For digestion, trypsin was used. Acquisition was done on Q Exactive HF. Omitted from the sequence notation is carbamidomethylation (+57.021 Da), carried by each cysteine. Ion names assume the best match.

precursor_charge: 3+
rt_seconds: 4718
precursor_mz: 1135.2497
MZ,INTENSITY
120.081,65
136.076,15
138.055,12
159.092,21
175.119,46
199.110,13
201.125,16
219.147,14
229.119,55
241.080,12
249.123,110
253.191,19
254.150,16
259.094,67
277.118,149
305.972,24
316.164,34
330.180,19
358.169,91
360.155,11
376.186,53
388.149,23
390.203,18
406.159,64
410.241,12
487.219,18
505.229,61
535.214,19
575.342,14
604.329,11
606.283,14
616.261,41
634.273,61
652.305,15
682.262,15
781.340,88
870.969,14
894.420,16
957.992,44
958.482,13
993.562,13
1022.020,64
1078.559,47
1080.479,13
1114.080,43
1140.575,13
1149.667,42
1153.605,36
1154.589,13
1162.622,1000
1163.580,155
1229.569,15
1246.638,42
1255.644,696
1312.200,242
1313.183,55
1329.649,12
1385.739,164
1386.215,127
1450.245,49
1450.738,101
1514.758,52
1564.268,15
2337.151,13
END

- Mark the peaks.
  120.081 is Imm-F, 136.076 is Imm-Y, 159.092 is Imm-W, 175.119 is y1, 201.125 is internal SL, 229.119 is internal VE, 241.080 is internal EE-18, 249.123 is a2, 259.094 is internal EE, 277.118 is b2, 376.186 is b3, 388.149 is internal EEF-18, 390.203 is internal EFI, 406.159 is internal EEF, 410.241 is internal PAIQ, 487.219 is b4-18, 505.229 is b4, 575.342 is y10^2, 616.261 is b5-18, 634.273 is b5, 781.340 is b6, 870.969 is y15^2, 894.420 is b7, 957.992 is y17^2, 993.562 is y9, 1022.020 is y18^2, 1078.559 is y19^2, 1114.080 is y20^2, 1149.667 is y10, 1153.605 is y21-18^2, 1162.622 is y21^2, 1246.638 is y22-18^2, 1255.644 is y22^2, 1312.200 is y23^2, 1385.739 is y24^2, 1450.245 is y25^2, 1450.738 is y25^2 isotope, 1514.758 is y26^2

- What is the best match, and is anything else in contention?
  EFVEEFIWPAIQSSALYEDRYLLGTSLAR 99%

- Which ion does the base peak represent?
  The peak at m/z 1162.622 is the ion y21^2, which here means the last 21 residues (PAIQSSALYEDRYLLGTSLAR), charge 2+.

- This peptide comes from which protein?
  Argininosuccinate synthase (ASS1, P00966), residues 67 to 95.

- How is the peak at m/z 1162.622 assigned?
  The signal at m/z 1162.622 is annotated y21^2: the last 21 residues (PAIQSSALYEDRYLLGTSLAR), charge 2+.